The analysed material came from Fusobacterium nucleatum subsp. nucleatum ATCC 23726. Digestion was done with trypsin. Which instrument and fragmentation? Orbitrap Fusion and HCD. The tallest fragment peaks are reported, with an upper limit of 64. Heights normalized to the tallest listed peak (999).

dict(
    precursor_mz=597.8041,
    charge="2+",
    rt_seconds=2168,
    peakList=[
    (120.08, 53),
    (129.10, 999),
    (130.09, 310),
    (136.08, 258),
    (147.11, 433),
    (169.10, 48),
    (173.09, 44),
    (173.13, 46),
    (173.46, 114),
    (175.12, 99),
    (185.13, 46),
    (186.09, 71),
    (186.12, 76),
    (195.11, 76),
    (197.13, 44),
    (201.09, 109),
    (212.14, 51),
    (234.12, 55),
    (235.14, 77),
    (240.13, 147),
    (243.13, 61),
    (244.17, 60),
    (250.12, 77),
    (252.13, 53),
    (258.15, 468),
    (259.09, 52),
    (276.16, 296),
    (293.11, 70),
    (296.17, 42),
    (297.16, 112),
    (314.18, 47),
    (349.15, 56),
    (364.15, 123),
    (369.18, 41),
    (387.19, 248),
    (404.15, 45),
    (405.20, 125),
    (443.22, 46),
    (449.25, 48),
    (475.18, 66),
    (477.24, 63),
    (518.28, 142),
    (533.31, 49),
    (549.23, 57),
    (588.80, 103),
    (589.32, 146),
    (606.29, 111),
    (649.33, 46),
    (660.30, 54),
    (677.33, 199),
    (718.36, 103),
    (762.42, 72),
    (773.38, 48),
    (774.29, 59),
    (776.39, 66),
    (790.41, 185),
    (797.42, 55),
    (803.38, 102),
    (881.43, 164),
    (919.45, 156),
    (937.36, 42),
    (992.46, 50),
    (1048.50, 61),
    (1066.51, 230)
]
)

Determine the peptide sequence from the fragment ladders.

The precursor ion at m/z 597.8041 carries charge 2+, so its neutral mass is 1193.594 Da.

y ladder, starting at 19.018 for water plus a proton, read from the C-terminus:
y1 147.11: +128.09 = K
y2 276.16: +129.05 = E
y3 405.20: +129.04 = E
y4 518.28: +113.08 = L/I
y5 589.32: +71.04 = A
y6 718.36: +129.04 = E
y7 881.43: +163.07 = Y
y9 1066.51: +185.08 = a gap that fits A + N, or G + Q (order open)
Subtracting the last y ion from MH+: 128.09 = K

Beginning at a proton (1.007), read the b ions from the N-terminus:
b2 186.12: +185.11 = a gap that fits G + K (order open)
b3 314.18: +128.06 = Q
b4 477.24: +163.06 = Y
b5 606.29: +129.05 = E
b6 677.33: +71.04 = A
b7 790.41: +113.08 = L/I
b8 919.45: +129.04 = E
b9 1048.50: +129.05 = E
Gap between the last b ion and the whole peptide (MH+, less water): 128.09 = K

Across the two ladders, b 186.12 to the complement of y 1066.51: 57.02 = G

The peptide assignment is KGQYEALEEK, for which the calculated mass is 1193.593 Da. These steps cannot tell L from I.

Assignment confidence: 0.99
Matched peaks: 129.10 [y1-H2O], 130.09 [y1-NH3], 136.08 [Imm-Y], 147.11 [y1], 169.10 [b2-NH3], 173.09 [int EA-CO], 185.13 [int AL], 186.09 [int GQ], 186.12 [b2], 201.09 [int EA], 243.13 [int LE], 258.15 [y2-H2O], 259.09 [int EE], 276.16 [y2], 293.11 [int YE], 296.17 [b3-H2O], 297.16 [b3-NH3], 314.18 [b3], 349.15 [int GQY], 364.15 [int YEA], 387.19 [y3-H2O], 405.20 [y3], 443.22 [int EALE], 449.25 [a4], 477.24 [b4], 518.28 [y4], 588.80 [p-H2O^2], 589.32 [y5], 606.29 [b5], 649.33 [a6], 660.30 [b6-NH3], 677.33 [b6], 718.36 [y6], 762.42 [a7], 773.38 [b7-NH3], 790.41 [b7], 881.43 [y7], 919.45 [b8], 992.46 [y8-NH3], 1048.50 [b9], 1066.51 [y9]